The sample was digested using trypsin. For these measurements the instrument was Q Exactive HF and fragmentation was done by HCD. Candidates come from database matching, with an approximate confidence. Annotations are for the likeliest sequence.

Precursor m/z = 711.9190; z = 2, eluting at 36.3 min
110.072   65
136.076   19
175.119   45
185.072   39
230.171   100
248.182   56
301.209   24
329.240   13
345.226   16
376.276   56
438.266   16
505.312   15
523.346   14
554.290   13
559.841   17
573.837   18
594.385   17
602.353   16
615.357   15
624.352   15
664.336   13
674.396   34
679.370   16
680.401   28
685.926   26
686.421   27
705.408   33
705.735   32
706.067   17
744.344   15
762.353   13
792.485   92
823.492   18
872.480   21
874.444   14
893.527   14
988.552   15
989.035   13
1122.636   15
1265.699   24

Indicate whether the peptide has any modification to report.
Yes, list a TMT 6/10/11-plex tag on the N-terminus.

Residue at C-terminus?
Arginine, R.

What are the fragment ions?
230.17 [cleaved tag]; 110.07 [Imm-H]; 175.12 [y1]; 686.42 [y6]; 301.21 [b1]; 872.48 [y8]; 438.27 [b2]; 345.23 [y3]; 1122.64 [y10]

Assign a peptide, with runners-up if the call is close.
[TMT6plex]-AHLGEVLEAVR (secure)

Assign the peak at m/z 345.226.
The m/z 345.226 peak is y3, meaning the last 3 residues (AVR), charge 1+.